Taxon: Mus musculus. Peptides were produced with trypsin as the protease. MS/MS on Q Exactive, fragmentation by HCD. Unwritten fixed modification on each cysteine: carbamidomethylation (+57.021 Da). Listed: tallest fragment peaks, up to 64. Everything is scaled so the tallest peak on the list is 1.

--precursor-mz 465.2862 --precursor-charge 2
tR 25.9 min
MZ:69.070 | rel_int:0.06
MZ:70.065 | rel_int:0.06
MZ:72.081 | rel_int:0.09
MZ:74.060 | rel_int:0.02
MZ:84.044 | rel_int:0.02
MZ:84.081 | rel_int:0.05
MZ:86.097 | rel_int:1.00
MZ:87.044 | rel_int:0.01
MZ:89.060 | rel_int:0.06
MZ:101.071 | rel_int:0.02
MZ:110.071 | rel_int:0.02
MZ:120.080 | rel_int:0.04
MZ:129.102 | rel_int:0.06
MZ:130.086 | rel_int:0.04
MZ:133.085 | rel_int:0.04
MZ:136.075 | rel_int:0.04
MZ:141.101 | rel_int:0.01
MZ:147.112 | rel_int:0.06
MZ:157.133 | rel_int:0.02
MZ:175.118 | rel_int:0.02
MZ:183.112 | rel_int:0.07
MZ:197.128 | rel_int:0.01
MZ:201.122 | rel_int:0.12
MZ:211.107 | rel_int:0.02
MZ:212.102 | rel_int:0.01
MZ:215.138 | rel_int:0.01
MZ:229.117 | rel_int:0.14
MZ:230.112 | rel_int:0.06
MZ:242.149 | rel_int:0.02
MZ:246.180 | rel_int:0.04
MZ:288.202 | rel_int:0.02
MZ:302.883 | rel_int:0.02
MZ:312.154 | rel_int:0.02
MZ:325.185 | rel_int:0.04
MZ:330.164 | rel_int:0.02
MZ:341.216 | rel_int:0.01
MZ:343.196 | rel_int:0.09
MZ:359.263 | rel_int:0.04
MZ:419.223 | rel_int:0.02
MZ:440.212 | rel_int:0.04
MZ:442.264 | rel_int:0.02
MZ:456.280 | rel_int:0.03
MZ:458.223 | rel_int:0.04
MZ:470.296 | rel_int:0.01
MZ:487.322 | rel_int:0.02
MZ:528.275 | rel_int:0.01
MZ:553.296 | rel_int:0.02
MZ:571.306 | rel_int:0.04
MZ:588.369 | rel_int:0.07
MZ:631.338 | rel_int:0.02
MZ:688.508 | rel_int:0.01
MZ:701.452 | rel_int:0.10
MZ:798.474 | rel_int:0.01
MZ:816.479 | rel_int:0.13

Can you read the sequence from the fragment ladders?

Charge 2+ and m/z 465.2862 put the neutral mass of the precursor at 928.558 Da.

y ions: C-terminus first, starting mass water plus a proton (19.018):
y1 147.112: +128.094 = K
y2 246.180: +99.068 = V
y3 359.263: +113.083 = L/I
y4 487.322: +128.059 = Q
y5 588.369: +101.047 = T
y6 701.452: +113.083 = L/I
y7 816.479: +115.027 = D
Gap between the last y ion and the whole peptide (MH+): 113.09 = L/I

b ions in order from the N-terminus, measured from a proton (1.007):
b2 229.117: +228.110 = a gap that may be D + L/I, or E + V, or M + P (this step gives no order)
b? 571.306: +342.189 = a gap that may be R + W (this step gives no order)
Step from the final b ion to the whole peptide (MH+ - H2O): 340.25 = a stretch that the mass alone does not identify

Assigned peptide IDLTQLVK, theoretical mass 928.559 Da. These steps cannot tell L from I.

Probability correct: 99%
Peak assignments:
mz,ion
147.112,y1
246.180,y2
359.263,y3
487.322,y4
588.369,y5
701.452,y6
816.479,y7
229.117,b2
571.306,b5
129.102,y1-H2O
130.086,y1-NH3
470.296,y4-NH3
798.474,y7-H2O
211.107,b2-H2O
553.296,b5-H2O
201.122,a2
456.280,precursor-H2O^2+
197.128,internal LT-H2O
212.102,internal TQ-H2O
215.138,internal LT
230.112,internal TQ
242.149,internal QL
312.154,internal DLT-H2O
325.185,internal LTQ-H2O
330.164,internal DLT
341.216,internal QLV
343.196,internal LTQ
442.264,internal TQLV
458.223,internal DLTQ
72.081,immonium V
74.060,immonium T
84.044,immonium Q-NH3
84.081,immonium K-NH3
86.097,immonium L/I
101.071,immonium Q